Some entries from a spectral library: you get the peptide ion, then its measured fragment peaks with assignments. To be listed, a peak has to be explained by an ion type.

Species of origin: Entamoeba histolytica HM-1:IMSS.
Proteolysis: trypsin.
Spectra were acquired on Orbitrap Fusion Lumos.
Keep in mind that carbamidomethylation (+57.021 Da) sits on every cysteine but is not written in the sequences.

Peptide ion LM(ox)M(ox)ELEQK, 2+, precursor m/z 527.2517
• [129.102,1.00] [y1-18]
• [130.086,0.39] [y1-17]
• [147.113,0.54] [y1]
• [197.128,0.44] [b2-64]
• [257.161,0.18] [y2-18]
• [258.145,0.43] [y2-17]
• [261.127,0.39] [b2]
• [275.172,0.39] [y2]
• [386.203,0.34] [y3-18]
• [390.170,0.17] [int(M(ox)EL)]
• [404.214,0.24] [y3]
• [424.121,0.13] [int(M(ox)M(ox)E)]
• [438.710,0.22] [y7-64^2+]
• [470.709,0.49] [y7^2+]
• [495.251,0.50] [p-64^2+]
• [517.297,0.37] [y4]
• [537.204,0.24] [b4]
• [628.328,0.13] [y5-18]
• [646.337,0.45] [y5]
• [729.377,0.72] [y6-64]
• [793.375,0.81] [y6]
• [876.411,0.28] [y7-64]
• [940.412,0.28] [y7]
Chance of being right: 99%